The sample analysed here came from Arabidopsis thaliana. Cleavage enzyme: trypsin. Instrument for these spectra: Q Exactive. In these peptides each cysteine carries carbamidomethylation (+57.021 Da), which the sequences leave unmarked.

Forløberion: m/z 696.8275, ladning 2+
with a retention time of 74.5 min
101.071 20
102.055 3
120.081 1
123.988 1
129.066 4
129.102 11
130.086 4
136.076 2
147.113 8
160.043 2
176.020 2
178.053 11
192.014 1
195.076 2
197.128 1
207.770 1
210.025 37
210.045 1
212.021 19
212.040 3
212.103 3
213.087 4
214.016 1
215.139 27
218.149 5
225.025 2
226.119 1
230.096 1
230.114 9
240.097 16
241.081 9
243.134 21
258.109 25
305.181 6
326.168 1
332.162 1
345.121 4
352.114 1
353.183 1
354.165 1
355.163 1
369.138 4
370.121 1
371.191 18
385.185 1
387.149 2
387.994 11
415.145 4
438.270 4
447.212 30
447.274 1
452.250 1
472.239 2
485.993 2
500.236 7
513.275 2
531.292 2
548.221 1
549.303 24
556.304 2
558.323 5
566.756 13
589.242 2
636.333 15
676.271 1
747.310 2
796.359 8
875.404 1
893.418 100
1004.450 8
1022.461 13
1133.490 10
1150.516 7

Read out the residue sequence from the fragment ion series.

Precursor neutral mass is 1391.640 Da (m/z 696.8275, charge state 2+).

Start at 19.018 (water plus a proton) and follow the y series from the C-terminus:
y1 147.113: +128.095 = K
y2 218.149: +71.036 = A
y3 305.181: +87.032 = S
y4 452.250: +147.069 = F
y5 549.303: +97.053 = P
y6 636.333: +87.030 = S
y7 796.359: +160.026 = C(+57.02)
y8 893.418: +97.059 = P
y9 1022.461: +129.043 = E
y10 1150.516: +128.055 = Q
From the last y ion to the intact peptide (MH+): 242.13 = possibly E + L/I, or K + N (order not shown)

b series, reading in from the N-terminus, initial value a proton (1.007):
b2 243.134: +242.127 = possibly E + L/I, or K + N (order not shown)
b3 371.191: +128.057 = Q
b4 500.236: +129.045 = E

What the steps support is [242.127]QEPCSPFSAK; they leave the rest open.

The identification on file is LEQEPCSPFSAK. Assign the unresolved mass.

The gap of 242.127 is LE, calculated 242.127.
Total: 1391.639 Da calculated, 1391.640 Da from the precursor.

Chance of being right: 99%
Labelled peaks:
| m/z | ion |
|---|---|
| 147.113 | y1 |
| 218.149 | y2 |
| 305.181 | y3 |
| 452.250 | y4 |
| 549.303 | y5 |
| 636.333 | y6 |
| 796.359 | y7 |
| 893.418 | y8 |
| 447.212 | y8^2+ |
| 1022.461 | y9 |
| 1150.516 | y10 |
| 243.134 | b2 |
| 371.191 | b3 |
| 500.236 | b4 |
| 129.102 | y1-H2O |
| 130.086 | y1-NH3 |
| 531.292 | y5-H2O |
| 875.404 | y8-H2O |
| 1004.450 | y9-H2O |
| 1133.490 | y10-NH3 |
| 566.756 | y10-H2O^2+ |
| 353.183 | b3-H2O |
| 354.165 | b3-NH3 |
| 215.139 | a2 |
| 472.239 | a4 |
| 230.114 | internal-EQ-CO |
| 240.097 | internal-EQ-H2O |
| 258.109 | internal-EQ |
| 332.162 | internal-SPF |
| 345.121 | internal-PCS |
| 355.163 | internal-QEP |
| 369.138 | internal-EQE-H2O |
| 387.149 | internal-EQE |
| 589.242 | internal-PCSPF |
| 676.271 | internal-PCSPFS |
| 101.071 | imm. Q |
| 102.055 | imm. E |
| 120.081 | imm. F |